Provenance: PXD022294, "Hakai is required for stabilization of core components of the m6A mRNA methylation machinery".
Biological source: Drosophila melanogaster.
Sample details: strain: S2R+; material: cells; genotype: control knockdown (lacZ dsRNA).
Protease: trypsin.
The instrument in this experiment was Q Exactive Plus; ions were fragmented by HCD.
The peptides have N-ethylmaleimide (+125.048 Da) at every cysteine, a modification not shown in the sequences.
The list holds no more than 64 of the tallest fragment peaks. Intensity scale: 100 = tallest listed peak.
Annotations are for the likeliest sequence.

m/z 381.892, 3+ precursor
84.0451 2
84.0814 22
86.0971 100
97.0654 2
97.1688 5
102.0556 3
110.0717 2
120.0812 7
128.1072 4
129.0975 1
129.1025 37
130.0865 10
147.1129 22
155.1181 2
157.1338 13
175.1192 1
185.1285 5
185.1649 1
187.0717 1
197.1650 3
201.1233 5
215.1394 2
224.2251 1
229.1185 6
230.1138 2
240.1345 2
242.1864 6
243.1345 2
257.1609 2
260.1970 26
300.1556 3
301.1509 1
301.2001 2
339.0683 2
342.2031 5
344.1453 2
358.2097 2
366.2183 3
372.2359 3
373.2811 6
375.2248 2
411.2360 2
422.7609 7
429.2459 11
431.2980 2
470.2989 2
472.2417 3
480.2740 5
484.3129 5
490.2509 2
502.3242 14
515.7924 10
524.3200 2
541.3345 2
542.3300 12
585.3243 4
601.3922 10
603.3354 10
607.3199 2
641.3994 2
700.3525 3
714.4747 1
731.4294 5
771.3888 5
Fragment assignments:
m/z 147.1129: y1 +K
m/z 260.1970: y2 +L
m/z 375.2248: y3 +D
m/z 490.2509: y4 +D
m/z 603.3354: y5 +L
m/z 731.4294: y6 +K
m/z 366.2183: y6^2+
m/z 422.7609: y7^2+ +L
m/z 480.2740: y8^2+ +D
m/z 515.7924: y9^2+ +A
m/z 185.1285: b2 +LA
m/z 300.1556: b3 +D
m/z 541.3345: b5 +LK
m/z 129.1025: y1-H2O
m/z 130.0865: y1-NH3
m/z 242.1864: y2-H2O
m/z 472.2417: y4-H2O
m/z 585.3243: y5-H2O
m/z 157.1338: a2
m/z 187.0717: int AD
m/z 201.1233: int DL-CO
m/z 229.1185: int DL
m/z 344.1453: int LDD
m/z 470.2989: int DLKL
m/z 84.0814: immonium K-NH3
m/z 86.0971: immonium L/I
Interpretation: LADLKLDDLK (99%)
Calculated mass: 1142.6547 Da | Bonds covered: 9 of 9 | Source protein: NAD(+) hydrolase sarm1 (Sarm, Q6IDD9) | Location: 313-322